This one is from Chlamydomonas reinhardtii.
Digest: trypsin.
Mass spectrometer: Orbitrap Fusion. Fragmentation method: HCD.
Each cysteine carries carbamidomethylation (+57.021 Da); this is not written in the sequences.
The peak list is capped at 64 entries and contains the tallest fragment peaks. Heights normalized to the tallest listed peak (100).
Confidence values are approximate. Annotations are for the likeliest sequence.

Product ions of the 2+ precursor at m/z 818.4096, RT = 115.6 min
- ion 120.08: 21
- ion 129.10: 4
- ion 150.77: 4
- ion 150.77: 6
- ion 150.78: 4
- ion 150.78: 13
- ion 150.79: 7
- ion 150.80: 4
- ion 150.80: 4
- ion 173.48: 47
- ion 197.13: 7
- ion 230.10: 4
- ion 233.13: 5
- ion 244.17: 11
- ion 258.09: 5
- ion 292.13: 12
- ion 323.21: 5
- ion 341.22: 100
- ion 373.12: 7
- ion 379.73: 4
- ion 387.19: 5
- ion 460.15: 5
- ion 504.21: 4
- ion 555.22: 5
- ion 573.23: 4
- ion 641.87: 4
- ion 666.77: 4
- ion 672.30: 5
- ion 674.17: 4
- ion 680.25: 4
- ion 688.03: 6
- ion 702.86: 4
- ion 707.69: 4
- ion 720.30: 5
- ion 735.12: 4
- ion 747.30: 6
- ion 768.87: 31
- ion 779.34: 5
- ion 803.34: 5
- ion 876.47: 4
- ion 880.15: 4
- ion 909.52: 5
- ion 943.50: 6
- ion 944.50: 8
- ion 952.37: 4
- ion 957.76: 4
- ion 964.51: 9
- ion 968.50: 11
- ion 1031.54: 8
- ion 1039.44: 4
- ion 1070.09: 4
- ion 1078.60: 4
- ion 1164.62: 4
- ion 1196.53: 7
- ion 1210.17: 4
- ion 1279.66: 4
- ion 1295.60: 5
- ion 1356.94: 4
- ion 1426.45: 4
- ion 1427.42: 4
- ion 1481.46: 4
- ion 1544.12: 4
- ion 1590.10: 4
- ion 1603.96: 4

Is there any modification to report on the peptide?
No, nothing to report.

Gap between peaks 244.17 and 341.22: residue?
The observed gap, 97.05, agrees with the residue mass of proline (P), 97.05.

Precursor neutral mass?
The expression (m/z − 1.00728) × 2 evaluates to 1634.805 Da.

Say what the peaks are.
- imm. F, 120.08
- y1-H2O, 129.10
- b2, 197.13
- y2, 244.17
- y3-H2O, 323.21
- y3, 341.22
- PCD internal, 373.12
- PCDS internal, 460.15
- PCDSL internal, 573.23
- b6, 672.30
- PCDSLF internal, 720.30
- y13^2, 768.87
- y8, 964.51
- y10, 1164.62
- y11, 1279.66
- b11, 1295.60

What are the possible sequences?
VPCDSLFTIFDPPK (almost certain)

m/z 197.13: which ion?
m/z 197.13 = b2; the first 2 residues (VP), charge 1+.